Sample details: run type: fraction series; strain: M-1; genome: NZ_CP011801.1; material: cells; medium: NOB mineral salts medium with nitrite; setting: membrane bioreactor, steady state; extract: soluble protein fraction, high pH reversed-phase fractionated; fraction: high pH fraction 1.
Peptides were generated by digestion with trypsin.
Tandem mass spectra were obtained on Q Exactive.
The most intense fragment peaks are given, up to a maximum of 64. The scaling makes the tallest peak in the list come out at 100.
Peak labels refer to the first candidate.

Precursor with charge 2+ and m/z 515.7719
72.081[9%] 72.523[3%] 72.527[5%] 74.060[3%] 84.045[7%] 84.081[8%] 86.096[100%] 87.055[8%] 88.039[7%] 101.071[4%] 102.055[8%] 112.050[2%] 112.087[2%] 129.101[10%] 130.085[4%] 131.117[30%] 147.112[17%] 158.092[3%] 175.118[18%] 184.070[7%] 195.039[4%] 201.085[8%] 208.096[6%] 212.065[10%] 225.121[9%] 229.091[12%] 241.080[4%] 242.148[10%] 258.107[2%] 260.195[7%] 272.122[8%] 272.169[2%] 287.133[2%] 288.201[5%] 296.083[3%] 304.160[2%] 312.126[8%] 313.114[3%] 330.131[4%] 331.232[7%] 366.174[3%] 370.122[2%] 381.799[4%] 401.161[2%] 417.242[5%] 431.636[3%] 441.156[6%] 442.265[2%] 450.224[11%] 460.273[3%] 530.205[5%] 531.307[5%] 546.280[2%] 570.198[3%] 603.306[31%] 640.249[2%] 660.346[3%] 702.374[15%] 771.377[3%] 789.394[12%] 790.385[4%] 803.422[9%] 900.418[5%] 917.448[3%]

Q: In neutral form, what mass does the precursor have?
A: Evaluating 2 × (m/z − 1.00728) gives 1029.529 Da.

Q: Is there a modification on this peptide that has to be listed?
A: The answer is no.

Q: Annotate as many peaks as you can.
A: y1+ at 147.112, y2+ at 260.195, y3+ at 331.232, y4+ at 460.273, y5+ at 531.307, y6+ at 660.346, y7+ at 789.394, y8+ at 917.448, b2+ at 242.148, y1-H2O+ at 129.101, y1-NH3+ at 130.085, y4-H2O+ at 442.265, y7-H2O+ at 771.377, y8-NH3+ at 900.418, y8-H2O++ at 450.224, b2-NH3+ at 225.121, int. AEA at 272.122, int. EAEA at 401.161, E-H2O immonium at 84.045, K-NH3 immonium at 84.081, L/I immonium at 86.096, Q immonium at 101.071, E immonium at 102.055

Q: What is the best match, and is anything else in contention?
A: LQEEAEAIK [99%]

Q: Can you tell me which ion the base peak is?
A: The identity of the m/z 86.096 peak is L/I immonium: the immonium ion of leucine or isoleucine.

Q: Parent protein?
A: LysM domain-containing protein (NITMOv2_2298, A0A0K2GCW8), residues 98 to 106.

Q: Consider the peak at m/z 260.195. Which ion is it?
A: m/z 260.195 represents y2+, namely the last 2 residues (IK), charge 1+.